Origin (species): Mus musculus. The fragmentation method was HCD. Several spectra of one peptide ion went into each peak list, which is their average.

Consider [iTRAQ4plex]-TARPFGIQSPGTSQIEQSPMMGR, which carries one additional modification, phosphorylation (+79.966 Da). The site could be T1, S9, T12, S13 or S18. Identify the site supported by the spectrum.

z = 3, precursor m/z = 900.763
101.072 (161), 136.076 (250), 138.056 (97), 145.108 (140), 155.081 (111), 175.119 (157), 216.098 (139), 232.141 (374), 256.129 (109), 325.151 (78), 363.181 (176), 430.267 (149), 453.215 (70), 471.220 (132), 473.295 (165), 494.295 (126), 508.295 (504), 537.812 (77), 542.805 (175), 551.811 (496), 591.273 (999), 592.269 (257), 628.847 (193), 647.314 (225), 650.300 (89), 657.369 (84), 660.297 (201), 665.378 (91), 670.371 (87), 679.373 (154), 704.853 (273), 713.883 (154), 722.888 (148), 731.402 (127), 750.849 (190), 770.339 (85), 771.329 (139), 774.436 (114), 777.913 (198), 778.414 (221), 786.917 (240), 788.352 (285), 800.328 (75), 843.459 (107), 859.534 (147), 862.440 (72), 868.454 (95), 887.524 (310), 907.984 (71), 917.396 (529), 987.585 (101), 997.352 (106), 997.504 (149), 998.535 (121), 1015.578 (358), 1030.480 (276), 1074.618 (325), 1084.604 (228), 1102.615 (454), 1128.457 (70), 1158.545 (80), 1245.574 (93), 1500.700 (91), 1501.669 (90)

Fits S18, not S13: b13++ at 722.888, b14++ at 786.917 and b15++ at 843.459. b12++ at 679.373, b13++ at 722.888 and b14++ at 786.917 can be explained by S18 but not by T12. Supporting ion data: b9++ at 551.811, b14++ at 786.917 and b9+ at 1102.615. Fit: S18, not S9. The modification lies on S18, hence [iTRAQ4plex]-TARPFGIQSPGTSQIEQS[Phospho]PMMGR.

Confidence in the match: confident
Interpreted peaks: 101.072 (imm(Q)); 145.108 (tag ion); 155.081 (internal PG); 175.119 (y1+); 216.098 (internal QS); 232.141 (y2+); 256.129 (internal PGT); 363.181 (y3+); 471.220 (internal PGTSQ); 473.295 (b3+); 508.295 (b8++); 542.805 (b9-H2O++); 551.811 (b9++); 591.273 (y5+); 592.269 (y5+ isotope); 628.847 (b11++); 660.297 (y6-H3PO4+); 670.371 (b12-H2O++); 679.373 (b12++); 713.883 (b13-H2O++); 722.888 (b13++); 750.849 (y14-H3PO4++); 774.436 (b6+); 777.913 (b14-H2O++); 778.414 (b14-H2O++ isotope); 786.917 (b14++); 788.352 (y7-H3PO4+); 843.459 (b15++); 859.534 (a7+); 887.524 (b7+); 907.984 (b16++); 917.396 (y8-H3PO4+); 987.585 (a8+); 1015.578 (b8+); 1030.480 (y9-H3PO4+); 1074.618 (a9+); 1084.604 (b9-H2O+); 1102.615 (b9+); 1128.457 (y9+); 1158.545 (y10-H3PO4+); 1245.574 (y11-H3PO4+); 1500.700 (y14-H3PO4+)